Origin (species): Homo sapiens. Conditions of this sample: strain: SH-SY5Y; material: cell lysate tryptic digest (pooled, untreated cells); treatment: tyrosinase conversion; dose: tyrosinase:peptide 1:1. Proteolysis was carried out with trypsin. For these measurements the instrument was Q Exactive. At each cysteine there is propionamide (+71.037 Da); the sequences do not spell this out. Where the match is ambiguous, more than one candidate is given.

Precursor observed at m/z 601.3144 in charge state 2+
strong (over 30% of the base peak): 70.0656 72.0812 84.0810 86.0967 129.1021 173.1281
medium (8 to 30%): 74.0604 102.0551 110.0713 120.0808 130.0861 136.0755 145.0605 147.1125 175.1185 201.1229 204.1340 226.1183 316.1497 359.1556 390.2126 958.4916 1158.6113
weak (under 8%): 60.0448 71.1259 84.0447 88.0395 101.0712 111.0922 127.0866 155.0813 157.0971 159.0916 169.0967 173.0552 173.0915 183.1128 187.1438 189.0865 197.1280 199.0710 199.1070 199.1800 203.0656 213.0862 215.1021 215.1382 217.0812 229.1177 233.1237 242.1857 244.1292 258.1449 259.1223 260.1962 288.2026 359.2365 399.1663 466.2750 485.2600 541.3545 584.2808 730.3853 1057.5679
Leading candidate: [Carbamyl]-TVDLKPDWGK (90%)
Modifications: carbamylation on the N-terminus
Theoretical neutral mass: 1200.6139 Da
Error: +0.3 ppm
Bonds covered: 7 of 9
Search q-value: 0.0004
From protein: Stress-induced-phosphoprotein 1 (STIP1, P31948)
Fragment assignments:
m/z 70.0656: immonium P
m/z 72.0812: immonium V
m/z 74.0604: immonium T
m/z 84.0810: immonium K-NH3
m/z 86.0967: immonium L/I
m/z 88.0395: immonium D
m/z 129.1021: y1-H2O
m/z 130.0861: y1-NH3
m/z 145.0605: b1
m/z 147.1125: y1
m/z 159.0916: immonium W
m/z 201.1229: int. DL-CO
m/z 204.1340: y2
m/z 213.0862: int. PD
m/z 215.1021: int. VD
m/z 226.1183: b2-H2O
m/z 229.1177: int. DL
m/z 242.1857: int. LK
m/z 244.1292: b2
m/z 359.1556: b3
m/z 390.2126: y3
m/z 399.1663: int. PDW
m/z 584.2808: y5-H2O
m/z 730.3853: y6
m/z 958.4916: y8
m/z 1057.5679: y9